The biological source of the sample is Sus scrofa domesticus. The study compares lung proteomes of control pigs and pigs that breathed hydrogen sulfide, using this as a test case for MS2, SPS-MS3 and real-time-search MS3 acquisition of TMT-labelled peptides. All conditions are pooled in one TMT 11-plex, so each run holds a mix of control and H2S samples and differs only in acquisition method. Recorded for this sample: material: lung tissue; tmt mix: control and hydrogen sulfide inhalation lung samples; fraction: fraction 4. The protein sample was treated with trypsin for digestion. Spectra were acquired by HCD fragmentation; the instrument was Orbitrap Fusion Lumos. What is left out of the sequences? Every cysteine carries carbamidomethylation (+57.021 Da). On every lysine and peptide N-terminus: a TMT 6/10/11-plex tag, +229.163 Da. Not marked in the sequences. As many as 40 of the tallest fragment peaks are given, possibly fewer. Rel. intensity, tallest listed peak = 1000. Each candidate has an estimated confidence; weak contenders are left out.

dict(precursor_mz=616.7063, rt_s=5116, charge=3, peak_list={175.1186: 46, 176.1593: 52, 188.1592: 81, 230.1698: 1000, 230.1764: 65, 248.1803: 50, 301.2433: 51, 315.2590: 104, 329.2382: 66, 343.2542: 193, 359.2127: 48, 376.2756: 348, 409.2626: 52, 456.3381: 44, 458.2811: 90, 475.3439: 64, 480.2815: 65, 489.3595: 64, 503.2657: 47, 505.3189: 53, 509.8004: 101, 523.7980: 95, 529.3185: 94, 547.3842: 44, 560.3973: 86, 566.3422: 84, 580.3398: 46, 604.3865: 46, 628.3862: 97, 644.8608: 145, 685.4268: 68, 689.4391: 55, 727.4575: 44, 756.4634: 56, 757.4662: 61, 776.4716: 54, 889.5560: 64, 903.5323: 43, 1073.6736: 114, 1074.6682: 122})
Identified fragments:
- cleaved tag, 230.1698
- b1, 359.2127
- y1, 376.2756
- b4^2+, 480.2815
- y2, 489.3595
- b5^2+, 523.7980
- y3, 560.3973
- b6^2+, 580.3398
- b7^2+, 644.8608
- y4, 689.4391
- y6, 889.5560
Possible sequences:
1. EKENSLEAIK - near certain
Modified residues: only the fixed ones
Mass error: -0.1 ppm
Share of listed intensity explained: 49%
Bond coverage: 7 of 9
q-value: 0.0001
Measured neutral mass: 1847.097 Da
Residues the ladder does not order: K2-N4
Looks chimeric with: VEAVVEK (2+, m/z 616.39): b2 458.2811, y2 505.3189, b3 529.3185, y3 604.3865, b4 628.3862, b5 727.4575, y6 903.5323